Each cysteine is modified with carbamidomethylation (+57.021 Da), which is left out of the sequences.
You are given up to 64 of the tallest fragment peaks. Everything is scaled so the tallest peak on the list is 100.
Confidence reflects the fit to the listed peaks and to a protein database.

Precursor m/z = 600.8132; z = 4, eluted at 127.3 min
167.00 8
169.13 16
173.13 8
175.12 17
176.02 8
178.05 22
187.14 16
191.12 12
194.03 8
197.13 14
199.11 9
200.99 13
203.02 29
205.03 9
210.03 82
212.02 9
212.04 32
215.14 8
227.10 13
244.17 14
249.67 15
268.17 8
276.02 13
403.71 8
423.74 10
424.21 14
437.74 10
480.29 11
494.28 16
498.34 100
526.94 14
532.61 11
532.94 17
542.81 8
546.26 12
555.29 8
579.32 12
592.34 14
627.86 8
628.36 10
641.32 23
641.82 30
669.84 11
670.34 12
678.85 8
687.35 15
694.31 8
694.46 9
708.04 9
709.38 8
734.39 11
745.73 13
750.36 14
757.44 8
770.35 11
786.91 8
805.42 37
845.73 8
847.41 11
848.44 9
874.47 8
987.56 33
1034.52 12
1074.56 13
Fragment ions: 175.12 = y1+, 805.42 = y7+, 555.29 = b10++, 641.32 = b12++, 669.84 = b13++, 532.61 = b15+++, 532.94 = b15+++ M+1, 641.82 = b12++ M+1, 670.34 = b13++ M+1
Candidate: RRHEGFAAALGDGKEPEGIFSR
Certainty: probable, 90%
Modified residues: none
Chemical formula: C104H162N34O32
Precursor mass error: +5.9 ppm
Intensity explained: 17%
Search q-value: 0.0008
Protein: Large ribosomal subunit protein bL20m (MRPL20, Q9BYC9)
Residues: 123-144
Organism: Homo sapiens
Residues the ladder does not order: R1-L10, G11-D12, K14-E15, P16-S21

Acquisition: Organisms in this study: Homo sapiens and Mus musculus. Peptides were generated by digestion with trypsin. The mass spectrometer used for acquisition was Q Exactive.